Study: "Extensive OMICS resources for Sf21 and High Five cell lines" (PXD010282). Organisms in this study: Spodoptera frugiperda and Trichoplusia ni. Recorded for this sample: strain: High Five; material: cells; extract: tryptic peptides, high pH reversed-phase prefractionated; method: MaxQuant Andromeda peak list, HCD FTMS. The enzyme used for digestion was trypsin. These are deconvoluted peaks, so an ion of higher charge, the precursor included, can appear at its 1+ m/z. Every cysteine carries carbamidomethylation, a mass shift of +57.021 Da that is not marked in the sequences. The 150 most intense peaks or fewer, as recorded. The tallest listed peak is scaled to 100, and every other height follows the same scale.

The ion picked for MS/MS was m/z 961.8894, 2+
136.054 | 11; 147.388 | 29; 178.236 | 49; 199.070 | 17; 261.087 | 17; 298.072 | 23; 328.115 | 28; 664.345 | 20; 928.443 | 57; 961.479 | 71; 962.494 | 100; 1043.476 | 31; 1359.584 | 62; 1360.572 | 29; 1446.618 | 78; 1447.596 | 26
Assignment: ESEMSSNDDTYNEVFR
P(correct): 90%
Monoisotopic mass: 1921.7636 Da; Mass error: +0.3 ppm; Matched intensity: 45%; Bonds covered: 5 of 15; Measured neutral mass: 1921.764 Da
Peak assignments: 1446.618 [y12], 1359.584 [y11], 928.443 [y7], 1043.476 [y8], 328.115 [b3-H2O], 664.345 [y5], 199.070 [b2-H2O]